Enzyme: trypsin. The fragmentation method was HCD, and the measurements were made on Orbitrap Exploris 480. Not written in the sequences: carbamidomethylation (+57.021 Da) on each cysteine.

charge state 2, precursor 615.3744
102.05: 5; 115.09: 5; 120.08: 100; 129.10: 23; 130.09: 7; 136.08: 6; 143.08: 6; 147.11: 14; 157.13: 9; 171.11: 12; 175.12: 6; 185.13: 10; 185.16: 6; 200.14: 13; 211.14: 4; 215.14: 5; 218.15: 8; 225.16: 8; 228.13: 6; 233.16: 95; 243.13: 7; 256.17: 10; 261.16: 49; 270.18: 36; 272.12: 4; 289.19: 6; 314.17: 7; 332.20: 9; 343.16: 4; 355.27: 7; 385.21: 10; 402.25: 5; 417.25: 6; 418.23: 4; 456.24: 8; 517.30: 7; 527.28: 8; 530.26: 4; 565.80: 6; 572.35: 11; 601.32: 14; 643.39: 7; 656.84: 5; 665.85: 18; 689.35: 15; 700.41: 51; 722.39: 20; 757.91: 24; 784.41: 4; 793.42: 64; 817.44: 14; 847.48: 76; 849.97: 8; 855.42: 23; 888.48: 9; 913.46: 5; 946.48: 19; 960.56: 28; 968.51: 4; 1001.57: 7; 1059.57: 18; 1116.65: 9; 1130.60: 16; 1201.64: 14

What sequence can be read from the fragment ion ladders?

The precursor sits at m/z 615.3744 with charge 2+, so the neutral mass is 1228.734 Da.

y ladder from the C-terminus, baseline water + proton = 19.018:
y1 175.12: +156.10 = R
y? 402.25: +227.13 = maybe A + R, or L/I + N, or Q + V; order not shown
y? 572.35: +170.10 = maybe A + V, or G + L/I; order not shown
y? 643.39: +71.04 = A
y? 700.41: +57.02 = G
y? 847.48: +147.07 = F
y? 960.56: +113.08 = L/I
y? 1116.65: +156.09 = maybe R, or G + V; order not shown
From the end of the y ladder to the whole peptide (MH+): 113.09 = L/I

In the b series, reading runs from the N-terminus and begins at a proton (1.007):
b2 171.11: +170.10 = maybe A + V, or G + L/I; order not shown
b3 270.18: +99.07 = V

From b 171.11, y 1116.65 and the neutral mass: 57.01 = G

So far the sequence reads LGVLFGA<gap 170.10><gap 227.13>R, with masses in place of the unread parts. L = Leu or Ile.

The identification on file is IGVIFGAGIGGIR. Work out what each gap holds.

GI accounts for the 170.10 gap (calc. 170.106).
GGI accounts for the 227.13 gap (calc. 227.127).
Its calculated mass is 1228.729 Da, and the precursor gives 1228.734.

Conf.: 99%
Fragment matches: 120.08 immonium F | 171.11 b(2) | 175.12 y(1) | 228.13 int(GIG) | 270.18 b(3) | 402.25 y(4) | 417.25 int(GVIF) | 572.35 y(6) | 643.39 y(7) | 700.41 y(8) | 847.48 y(9) | 960.56 y(10) | 1116.65 y(12)